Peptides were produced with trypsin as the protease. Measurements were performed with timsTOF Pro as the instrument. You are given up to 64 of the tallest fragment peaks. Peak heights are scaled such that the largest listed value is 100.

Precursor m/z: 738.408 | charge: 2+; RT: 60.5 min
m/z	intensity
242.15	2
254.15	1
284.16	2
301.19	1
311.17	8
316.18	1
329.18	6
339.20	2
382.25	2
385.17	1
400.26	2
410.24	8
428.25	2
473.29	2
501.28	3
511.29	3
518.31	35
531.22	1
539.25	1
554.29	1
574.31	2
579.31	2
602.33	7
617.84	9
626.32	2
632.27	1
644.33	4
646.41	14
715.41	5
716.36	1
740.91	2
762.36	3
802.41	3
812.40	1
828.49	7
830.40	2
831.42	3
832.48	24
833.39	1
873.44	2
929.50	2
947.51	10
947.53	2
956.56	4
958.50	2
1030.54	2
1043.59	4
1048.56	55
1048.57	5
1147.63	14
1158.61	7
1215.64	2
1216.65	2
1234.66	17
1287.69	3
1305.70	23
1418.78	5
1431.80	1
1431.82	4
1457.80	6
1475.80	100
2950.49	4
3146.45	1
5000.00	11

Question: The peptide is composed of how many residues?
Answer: It contains 13 residues.

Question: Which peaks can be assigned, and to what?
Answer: y4+ (518.31), y5+ +K (646.41), y6+ +W (832.48), y7+ +D (947.51), y8+ +T (1048.56), y9+ +V (1147.63), y9++ (574.31), y11+ +TG (1305.70), y12+ +L (1418.78), b4+ (329.18), b5+ +V (428.25), b7+ +TD (644.33), b8+ +W (830.40), b9+ +K (958.50), y4-NH3+ (501.28), y7-H2O+ (929.50), y8-H2O+ (1030.54), y11-H2O+ (1287.69), b3-H2O+ (254.15), b4-H2O+ (311.17), b5-H2O+ (410.24), b6-H2O+ (511.29), b7-H2O+ (626.32), b8-H2O+ (812.40), a4+ (301.19), a5+ (400.26), a8+ (802.41), precursor+ (1475.80)

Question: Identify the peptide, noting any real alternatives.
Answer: GLTGVTDWKPFVR
How sure: very strong

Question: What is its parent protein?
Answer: Beta-galactosidase (XAT740_LOCUS45206, A0A815Z1S4, Adineta ricciae), residues 661 to 673 (shared; other genes: 1).

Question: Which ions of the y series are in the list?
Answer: y4, y5, y6, y7, y8, y9, y11 and y12.

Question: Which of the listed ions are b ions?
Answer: b4, b5, b7, b8 and b9.